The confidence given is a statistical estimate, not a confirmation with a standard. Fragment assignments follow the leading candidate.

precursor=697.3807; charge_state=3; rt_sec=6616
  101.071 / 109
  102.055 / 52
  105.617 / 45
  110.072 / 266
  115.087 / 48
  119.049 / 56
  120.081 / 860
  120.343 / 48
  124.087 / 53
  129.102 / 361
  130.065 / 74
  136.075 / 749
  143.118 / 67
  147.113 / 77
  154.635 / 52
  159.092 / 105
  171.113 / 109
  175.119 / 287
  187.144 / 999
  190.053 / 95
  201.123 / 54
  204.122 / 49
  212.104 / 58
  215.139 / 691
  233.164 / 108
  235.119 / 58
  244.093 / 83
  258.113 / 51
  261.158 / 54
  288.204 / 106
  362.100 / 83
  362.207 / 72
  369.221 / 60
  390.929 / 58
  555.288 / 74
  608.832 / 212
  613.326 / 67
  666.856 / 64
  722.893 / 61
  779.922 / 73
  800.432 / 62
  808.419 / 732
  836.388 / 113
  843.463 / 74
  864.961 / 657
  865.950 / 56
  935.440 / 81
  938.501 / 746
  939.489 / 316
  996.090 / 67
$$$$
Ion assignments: 102.055 [Imm-E] | 120.081 [Imm-F] | 143.118 [internal LG-CO] | 171.113 [internal LG] | 175.119 [y1] | 187.144 [a2] | 201.123 [internal TV] | 215.139 [b2] | 233.164 [internal LF-CO] | 244.093 [internal EN] | 261.158 [internal LF] | 362.207 [b3] | 608.832 [y10^2] | 722.893 [y12^2] | 779.922 [y13^2] | 808.419 [y14^2] | 864.961 [y15^2] | 938.501 [y16^2]
ID: TLFLGNLDITVTENDLRR
Confidence: good, 90%
Calculated mass: 2089.1168 Da
Error: +1.7 ppm
Share of listed intensity explained: 62%
Bond coverage: 7 of 17
Source protein: RNA-binding protein 15 (Rbm15, Q0VBL3)
Protein positions: 374-391
Species: Mus musculus
Measured neutral mass: 2089.120 Da
Residues the ladder does not order: T1-L2, L7-D8, I9-R17

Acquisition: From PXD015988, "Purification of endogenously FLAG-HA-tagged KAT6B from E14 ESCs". The sample was obtained from Mus musculus. Recorded for this sample: strain: E14 embryonic stem cells; material: nuclear extract; genotype: endogenous N-terminal FLAG-HA-tagged Kat6b; treatment: FLAG affinity purification, bait KAT6B; extract: anti-FLAG pull-down eluate, in-gel trypsin digest. Digestion enzyme: trypsin. Measured on Orbitrap Fusion Lumos (HCD).